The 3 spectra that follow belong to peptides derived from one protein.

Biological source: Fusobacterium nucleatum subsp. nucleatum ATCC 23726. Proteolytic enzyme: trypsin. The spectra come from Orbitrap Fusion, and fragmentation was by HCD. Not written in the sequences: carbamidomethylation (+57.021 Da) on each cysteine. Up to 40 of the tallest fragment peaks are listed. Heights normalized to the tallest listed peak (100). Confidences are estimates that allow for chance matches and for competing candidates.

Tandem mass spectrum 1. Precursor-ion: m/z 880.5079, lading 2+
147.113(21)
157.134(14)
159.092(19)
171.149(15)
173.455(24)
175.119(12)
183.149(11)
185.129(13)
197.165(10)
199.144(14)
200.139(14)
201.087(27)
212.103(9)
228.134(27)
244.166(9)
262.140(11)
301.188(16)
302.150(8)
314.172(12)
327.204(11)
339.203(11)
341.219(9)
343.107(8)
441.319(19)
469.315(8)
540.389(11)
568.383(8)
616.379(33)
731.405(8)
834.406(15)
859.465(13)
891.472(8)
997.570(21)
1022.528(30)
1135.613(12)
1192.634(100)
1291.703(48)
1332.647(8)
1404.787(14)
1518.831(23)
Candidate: KINLVGLYQDILNTR (very high)
Annotated peaks:
147.113(21) <none>
157.134(14) <none>
159.092(19) <none>
171.149(15) <none>
173.455(24) <none>
175.119(12) <y1>
183.149(11) <none>
185.129(13) <none>
197.165(10) <none>
199.144(14) <none>
200.139(14) <internal IN-CO>
201.087(27) <none>
212.103(9) <none>
228.134(27) <internal IN>
244.166(9) <none>
262.140(11) <none>
301.188(16) <none>
302.150(8) <none>
314.172(12) <none>
327.204(11) <internal NLV>
339.203(11) <b3-NH3>
341.219(9) <internal INL>
343.107(8) <none>
441.319(19) <a4>
469.315(8) <b4>
540.389(11) <a5>
568.383(8) <b5>
616.379(33) <y5>
731.405(8) <y6>
834.406(15) <none>
859.465(13) <y7>
891.472(8) <none>
997.570(21) <none>
1022.528(30) <y8>
1135.613(12) <y9>
1192.634(100) <y10>
1291.703(48) <y11>
1332.647(8) <none>
1404.787(14) <y12>
1518.831(23) <y13>

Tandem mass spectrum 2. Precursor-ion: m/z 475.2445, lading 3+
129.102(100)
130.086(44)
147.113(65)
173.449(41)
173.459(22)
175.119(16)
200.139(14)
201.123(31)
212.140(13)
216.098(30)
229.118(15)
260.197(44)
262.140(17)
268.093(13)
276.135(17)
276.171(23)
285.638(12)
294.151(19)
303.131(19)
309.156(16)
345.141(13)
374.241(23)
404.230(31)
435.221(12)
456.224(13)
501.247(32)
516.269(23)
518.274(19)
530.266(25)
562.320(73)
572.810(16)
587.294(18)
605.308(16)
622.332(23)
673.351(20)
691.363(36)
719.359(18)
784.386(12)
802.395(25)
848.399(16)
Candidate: KFQNSQESTNIK (very high)
Annotated peaks:
129.102(100) <y1-H2O>
130.086(44) <y1-NH3>
147.113(65) <y1>
173.449(41) <none>
173.459(22) <none>
175.119(16) <none>
200.139(14) <none>
201.123(31) <none>
212.140(13) <none>
216.098(30) <internal SQ>
229.118(15) <none>
260.197(44) <y2>
262.140(17) <none>
268.093(13) <none>
276.135(17) <internal FQ>
276.171(23) <b2>
285.638(12) <none>
294.151(19) <b5-H2O(2+)>
303.131(19) <internal STN>
309.156(16) <none>
345.141(13) <internal SQE>
374.241(23) <y3>
404.230(31) <b3>
435.221(12) <none>
456.224(13) <none>
501.247(32) <b4-NH3>
516.269(23) <none>
518.274(19) <b4>
530.266(25) <none>
562.320(73) <y5>
572.810(16) <none>
587.294(18) <b5-H2O>
605.308(16) <b5>
622.332(23) <none>
673.351(20) <y6-H2O>
691.363(36) <y6>
719.359(18) <none>
784.386(12) <none>
802.395(25) <y7-NH3>
848.399(16) <none>

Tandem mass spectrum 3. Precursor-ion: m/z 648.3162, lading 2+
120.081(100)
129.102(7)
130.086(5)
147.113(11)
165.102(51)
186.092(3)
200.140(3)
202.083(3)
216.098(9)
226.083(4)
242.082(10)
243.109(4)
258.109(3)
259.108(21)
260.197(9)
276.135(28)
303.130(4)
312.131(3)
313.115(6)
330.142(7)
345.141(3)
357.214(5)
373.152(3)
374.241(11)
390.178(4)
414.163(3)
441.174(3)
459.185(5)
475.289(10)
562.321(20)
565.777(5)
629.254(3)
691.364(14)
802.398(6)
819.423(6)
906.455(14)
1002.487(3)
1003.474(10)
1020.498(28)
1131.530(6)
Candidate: FQNSQESTNIK (very high)
Annotated peaks:
120.081(100) <F immonium>
129.102(7) <y1-H2O>
130.086(5) <y1-NH3>
147.113(11) <y1>
165.102(51) <none>
186.092(3) <none>
200.140(3) <none>
202.083(3) <internal NS>
216.098(9) <internal SQ>
226.083(4) <none>
242.082(10) <none>
243.109(4) <internal QN>
258.109(3) <internal QE>
259.108(21) <b2-NH3>
260.197(9) <y2>
276.135(28) <b2>
303.130(4) <internal STN>
312.131(3) <internal QNS-H2O>
313.115(6) <none>
330.142(7) <internal QNS>
345.141(3) <internal SQE>
357.214(5) <y3-NH3>
373.152(3) <b3-NH3>
374.241(11) <y3>
390.178(4) <b3>
414.163(3) <none>
441.174(3) <none>
459.185(5) <internal NSQE>
475.289(10) <y4>
562.321(20) <y5>
565.777(5) <y10-H2O(2+)>
629.254(3) <none>
691.364(14) <y6>
802.398(6) <y7-NH3>
819.423(6) <y7>
906.455(14) <y8>
1002.487(3) <y9-H2O>
1003.474(10) <y9-NH3>
1020.498(28) <y9>
1131.530(6) <y10-NH3>

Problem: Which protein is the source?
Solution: TolC family protein (HMPREF0397_1344, D5RDQ9).

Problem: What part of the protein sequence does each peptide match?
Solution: KFQNSQESTNIK (48-59), FQNSQESTNIK (49-59), KINLVGLYQDILNTR (160-174).

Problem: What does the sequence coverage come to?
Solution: 27/437 residues (6%).